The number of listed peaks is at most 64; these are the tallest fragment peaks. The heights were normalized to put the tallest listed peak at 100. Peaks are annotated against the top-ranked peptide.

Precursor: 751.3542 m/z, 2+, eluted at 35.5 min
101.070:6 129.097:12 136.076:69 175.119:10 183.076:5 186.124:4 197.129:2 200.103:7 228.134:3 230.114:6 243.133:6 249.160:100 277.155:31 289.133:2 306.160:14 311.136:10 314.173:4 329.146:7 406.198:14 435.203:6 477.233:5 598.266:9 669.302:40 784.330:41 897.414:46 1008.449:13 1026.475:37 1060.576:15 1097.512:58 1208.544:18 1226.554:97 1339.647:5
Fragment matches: 175.12: y1, 306.16: y2, 435.20: y3, 598.27: y4, 669.30: y5, 784.33: y6, 897.41: y7, 277.16: b2, 406.20: b3, 477.23: b4, 289.13: y2-NH3, 1008.45: y8-NH3, 249.16: a2, 200.10: AQ internal, 243.13: IE internal, 311.14: EAQ-H2O internal, 314.17: IEA internal, 329.15: EAQ internal, 101.07: imm(Q), 136.08: imm(Y)
Plausible peptides:
* YIEAQLDAYEMR, 0.99
Mods: none
Formula: C66H100N16O22S
Monoisotopic mass: 1500.6919 Da
Precursor mass error: +1.3 ppm
Cleavages seen: 10 of 11
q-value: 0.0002
Precursor neutral mass: 1500.694 Da
Stretches of unproven order: Y1-I2

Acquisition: Digestion protease: trypsin.